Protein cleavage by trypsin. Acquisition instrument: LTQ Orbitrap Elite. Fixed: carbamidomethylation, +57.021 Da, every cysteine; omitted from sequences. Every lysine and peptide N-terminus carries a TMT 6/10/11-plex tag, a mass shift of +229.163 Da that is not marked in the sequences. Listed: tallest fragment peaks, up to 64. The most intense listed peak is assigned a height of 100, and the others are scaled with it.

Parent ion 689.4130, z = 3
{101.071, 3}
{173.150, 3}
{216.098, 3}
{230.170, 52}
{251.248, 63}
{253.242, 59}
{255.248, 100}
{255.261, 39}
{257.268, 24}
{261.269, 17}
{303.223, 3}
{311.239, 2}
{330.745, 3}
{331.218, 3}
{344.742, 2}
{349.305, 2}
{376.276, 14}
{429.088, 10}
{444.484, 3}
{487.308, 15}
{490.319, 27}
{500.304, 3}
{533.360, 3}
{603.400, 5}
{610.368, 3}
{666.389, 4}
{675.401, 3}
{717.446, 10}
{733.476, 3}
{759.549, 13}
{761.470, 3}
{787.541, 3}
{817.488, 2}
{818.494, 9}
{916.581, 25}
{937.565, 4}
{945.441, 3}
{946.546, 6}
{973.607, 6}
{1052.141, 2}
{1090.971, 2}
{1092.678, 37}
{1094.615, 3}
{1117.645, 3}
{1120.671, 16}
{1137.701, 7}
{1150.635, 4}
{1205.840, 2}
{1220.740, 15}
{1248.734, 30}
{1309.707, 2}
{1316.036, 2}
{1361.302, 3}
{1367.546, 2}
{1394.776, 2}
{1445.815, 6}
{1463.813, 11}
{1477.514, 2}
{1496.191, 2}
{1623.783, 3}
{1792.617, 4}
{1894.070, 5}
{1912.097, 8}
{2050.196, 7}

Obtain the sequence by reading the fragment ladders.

Precursor record: m/z 689.4130 | charge 3+ | neutral mass 2065.217 Da.

y ladder (C-terminus first), start = water + proton (19.018):
y1 376.276: +357.258 = K(+229.16)
y2 490.319: +114.043 = N
y3 603.400: +113.081 = L/I
y4 717.446: +114.046 = N
y5 818.494: +101.048 = T
y6 946.546: +128.052 = Q
y8 1150.635: +204.089 = a gap that fits F + G (order open)
The gap from the last y ion to the whole peptide (MH+) is 915.59, which corresponds to an open gap

Series: b; read from: N-terminus; start: a proton (1.007):
b1 331.218: +330.211 = T with the terminal +229.16
b3 787.541: +456.323 = a gap that fits K(+229.16) + V (order open)
b4 916.581: +129.040 = E
b5 973.607: +57.026 = G
b6 1120.671: +147.064 = F
b7 1248.734: +128.063 = Q
b9 1463.813: +215.079 = a gap that fits N + T, or Q + S (order open)
From the final b ion to the whole peptide (MH+ minus water): 584.40 = an open gap

Combined: T{456.323}EGFQTNLNK. These steps give only the mass of each gap. Mass does not tell L from I, so L stands for either.

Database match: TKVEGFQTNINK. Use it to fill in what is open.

456.323 = K[+229.1629]V (calculated 456.326)
Its calculated mass is 2065.214 Da, and the precursor gives 2065.217.

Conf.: 0.99
Peak annotations: 376.276 is y1; 490.319 is y2; 603.400 is y3; 717.446 is y4; 818.494 is y5; 946.546 is y6; 1150.635 is y8; 331.218 is b1; 344.742 is b2^2; 787.541 is b3; 916.581 is b4; 973.607 is b5; 487.308 is b5^2; 1120.671 is b6; 1248.734 is b7; 675.401 is b8^2; 1463.813 is b9; 666.389 is b8-H2O^2; 1445.815 is b9-H2O; 303.223 is a1; 759.549 is a3; 1092.678 is a6; 1220.740 is a7; 101.071 is Q immonium; 230.170 is tag ion